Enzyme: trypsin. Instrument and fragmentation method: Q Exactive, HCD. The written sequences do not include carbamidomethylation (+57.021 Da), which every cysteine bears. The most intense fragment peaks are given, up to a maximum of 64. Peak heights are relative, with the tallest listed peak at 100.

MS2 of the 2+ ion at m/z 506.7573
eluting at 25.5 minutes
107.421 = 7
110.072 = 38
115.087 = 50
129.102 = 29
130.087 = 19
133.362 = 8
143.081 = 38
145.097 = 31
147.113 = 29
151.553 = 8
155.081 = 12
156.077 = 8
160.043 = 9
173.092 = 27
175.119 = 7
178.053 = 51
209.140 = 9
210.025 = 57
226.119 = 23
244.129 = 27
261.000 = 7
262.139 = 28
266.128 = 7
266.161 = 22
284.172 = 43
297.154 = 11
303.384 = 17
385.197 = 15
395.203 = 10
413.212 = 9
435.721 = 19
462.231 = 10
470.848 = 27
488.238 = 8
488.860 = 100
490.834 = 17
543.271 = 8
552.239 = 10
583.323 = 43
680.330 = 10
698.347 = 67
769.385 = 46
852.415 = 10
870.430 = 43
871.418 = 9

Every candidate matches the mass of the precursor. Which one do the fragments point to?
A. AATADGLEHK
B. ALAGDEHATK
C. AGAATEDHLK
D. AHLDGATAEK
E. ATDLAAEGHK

Answer: A

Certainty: 0.99
Identified fragments: {"imm. H": 110.072, "a2": 115.087, "y1-18": 129.102, "y1-17": 130.087, "b2": 143.081, "int. AT-28": 145.097, "y1": 147.113, "int. AT-18": 155.081, "int. AT": 173.092, "b3-18": 226.119, "b3": 244.129, "y2-18": 266.161, "y2": 284.172, "b4-18": 297.154, "y7(2+)": 385.197, "y3-18": 395.203, "y3": 413.212, "y8(2+)": 435.721, "y9-18(2+)": 462.231, "y5": 583.323, "y6-18": 680.330, "y6": 698.347, "y7": 769.385, "y8-18": 852.415, "y8": 870.430}